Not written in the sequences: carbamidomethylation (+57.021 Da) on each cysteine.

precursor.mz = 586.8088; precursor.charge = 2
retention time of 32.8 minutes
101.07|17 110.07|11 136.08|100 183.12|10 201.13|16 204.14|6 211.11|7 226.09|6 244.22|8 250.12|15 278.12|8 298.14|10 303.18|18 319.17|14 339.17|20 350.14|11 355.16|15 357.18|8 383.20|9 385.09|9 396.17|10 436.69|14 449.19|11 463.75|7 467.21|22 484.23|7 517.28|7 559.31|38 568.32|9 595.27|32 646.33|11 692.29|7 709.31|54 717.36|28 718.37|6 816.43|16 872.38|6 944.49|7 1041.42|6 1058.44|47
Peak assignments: immonium Q (101.07); a2 (201.13); b2-H2O (211.11); y2 (303.18); b3-H2O (339.17); b3 (357.18); y4 (517.28); y5 (646.33); y6 (717.36); y7 (816.43); y8 (944.49)
First choice: EVQVAEVDQR, firm, 99%
Monoisotopic mass: 1171.5833 Da; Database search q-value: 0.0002; Source protein: dUTP diphosphatase (RAK27_03495, A0AAW9JQG0); Taxon: Carnobacterium maltaromaticum; Measured neutral mass: 1171.603 Da

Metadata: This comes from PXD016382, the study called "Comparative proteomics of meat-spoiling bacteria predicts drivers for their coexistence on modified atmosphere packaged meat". Recorded for this sample: material: bacterial cells; medium: meat simulation medium; time: exponential growth phase. The digest was prepared with trypsin. Fragmentation: HCD; instrument: Q Exactive HF-X.